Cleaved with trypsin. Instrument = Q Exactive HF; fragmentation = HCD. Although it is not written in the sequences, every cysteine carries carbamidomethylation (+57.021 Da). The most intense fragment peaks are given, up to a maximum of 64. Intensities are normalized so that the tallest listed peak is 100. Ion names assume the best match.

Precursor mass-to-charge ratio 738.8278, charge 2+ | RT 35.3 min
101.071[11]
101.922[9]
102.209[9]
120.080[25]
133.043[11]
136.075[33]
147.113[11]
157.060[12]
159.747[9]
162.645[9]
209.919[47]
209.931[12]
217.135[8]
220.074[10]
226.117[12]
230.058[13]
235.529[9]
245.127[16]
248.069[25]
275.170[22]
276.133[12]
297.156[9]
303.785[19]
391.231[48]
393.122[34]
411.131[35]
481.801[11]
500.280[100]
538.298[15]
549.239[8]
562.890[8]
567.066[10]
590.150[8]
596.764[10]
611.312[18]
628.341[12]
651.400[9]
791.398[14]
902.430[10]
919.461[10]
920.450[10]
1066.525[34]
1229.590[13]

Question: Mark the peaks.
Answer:
Q immonium 101.07
F immonium 120.08
a1 133.04
Y immonium 136.08
y1 147.11
a2 220.07
internal QP 226.12
b2-H2O 230.06
b2 248.07
y3 275.17
internal FQ 276.13
internal PQA 297.16
b3-H2O 393.12
b3 411.13
y5 500.28
y6-NH3 611.31
y6 628.34
y7 791.40
y8-NH3 902.43
y8 919.46
y9 1066.53
y10 1229.59

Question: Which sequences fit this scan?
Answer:
- CSYFQYQPQAGK: 99%

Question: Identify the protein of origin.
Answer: UPF0577 protein KIAA1324-like (LOC116295656, A0A6P8HVN7, Actinia tenebrosa), residues 281 to 292.

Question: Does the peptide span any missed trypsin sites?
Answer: Count: 0.

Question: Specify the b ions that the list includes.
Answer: b2 and b3.

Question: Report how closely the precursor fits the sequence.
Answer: From the calculated m/z, 738.8325, an error of -6.3 ppm follows.